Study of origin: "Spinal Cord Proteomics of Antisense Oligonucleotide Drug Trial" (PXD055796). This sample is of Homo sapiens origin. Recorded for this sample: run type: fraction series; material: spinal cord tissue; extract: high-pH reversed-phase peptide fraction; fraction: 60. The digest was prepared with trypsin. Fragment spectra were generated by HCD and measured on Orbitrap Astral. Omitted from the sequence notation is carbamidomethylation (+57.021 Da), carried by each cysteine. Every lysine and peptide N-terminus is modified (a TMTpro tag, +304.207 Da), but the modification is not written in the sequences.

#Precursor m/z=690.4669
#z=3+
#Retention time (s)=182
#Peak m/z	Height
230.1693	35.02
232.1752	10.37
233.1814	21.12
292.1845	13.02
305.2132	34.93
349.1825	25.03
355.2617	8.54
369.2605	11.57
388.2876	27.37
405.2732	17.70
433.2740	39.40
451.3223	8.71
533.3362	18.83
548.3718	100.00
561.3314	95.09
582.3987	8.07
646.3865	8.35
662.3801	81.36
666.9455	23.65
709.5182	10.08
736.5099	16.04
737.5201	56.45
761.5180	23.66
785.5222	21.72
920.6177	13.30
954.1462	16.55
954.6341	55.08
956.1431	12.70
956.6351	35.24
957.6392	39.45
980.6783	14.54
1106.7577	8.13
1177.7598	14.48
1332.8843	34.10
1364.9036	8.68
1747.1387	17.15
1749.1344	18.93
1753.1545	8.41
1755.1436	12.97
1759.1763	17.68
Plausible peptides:
1) KPAALKPK (confidence 0.98)
Molecular formula: C72[13C]28H173N15[15N]8O21
Monoisotopic mass: 2068.3879 Da
Error: -4.3 ppm
Explained intensity: 33%
Species: Homo sapiens
Neutral mass: 2068.379 Da
Peaks accounted for:
whole tag 305.2132
b(1)++ 369.2605
y(1) 451.3223
y(2) 548.3718
y(7)++ 666.9455
a(1) 709.5182
b(1) 737.5201
b(6)++ 761.5180
internal PAALK 785.5222
y(3) 980.6783
y(7) 1332.8843